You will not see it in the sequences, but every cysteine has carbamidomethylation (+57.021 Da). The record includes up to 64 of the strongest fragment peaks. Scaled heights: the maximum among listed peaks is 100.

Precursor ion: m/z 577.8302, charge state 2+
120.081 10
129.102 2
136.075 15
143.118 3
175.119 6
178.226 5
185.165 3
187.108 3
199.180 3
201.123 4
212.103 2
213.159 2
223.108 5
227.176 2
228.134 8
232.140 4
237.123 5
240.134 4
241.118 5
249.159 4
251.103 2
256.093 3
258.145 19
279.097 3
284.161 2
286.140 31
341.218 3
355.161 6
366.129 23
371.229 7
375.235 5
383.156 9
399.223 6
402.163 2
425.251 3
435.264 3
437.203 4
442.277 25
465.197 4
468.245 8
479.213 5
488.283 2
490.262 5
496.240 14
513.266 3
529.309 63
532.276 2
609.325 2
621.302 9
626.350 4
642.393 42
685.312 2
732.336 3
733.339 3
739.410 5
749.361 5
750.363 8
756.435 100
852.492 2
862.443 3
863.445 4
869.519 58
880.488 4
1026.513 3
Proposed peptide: N[+0.9840]GIINISPIGR
How sure: 0.99
Not ruled out: n/a
Mods: deamidation on N1; Chemical formula: C50H87N15O16; Monoisotopic mass: 1153.6455 Da; Intensity explained: 68%; Order not shown by the fragments: N1-I3, P8-I9
Peak assignments:
175.119 y1+
199.180 internal II-CO
201.123 internal IS
227.176 internal II
228.134 internal IN
232.140 y2+
258.145 a3+
286.140 b3+
341.218 internal IIN
371.229 a4+
399.223 b4+
425.251 y4-NH3+
435.264 y8++
442.277 y4+
496.240 b5-NH3+
513.266 b5+
529.309 y5+
609.325 b6-NH3+
626.350 b6+
642.393 y6+
739.410 y7-NH3+
756.435 y7+
852.492 y8-NH3+
869.519 y8+

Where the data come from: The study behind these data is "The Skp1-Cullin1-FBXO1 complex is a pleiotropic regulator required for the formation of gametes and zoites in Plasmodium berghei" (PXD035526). The sample was sourced from Plasmodium berghei anka.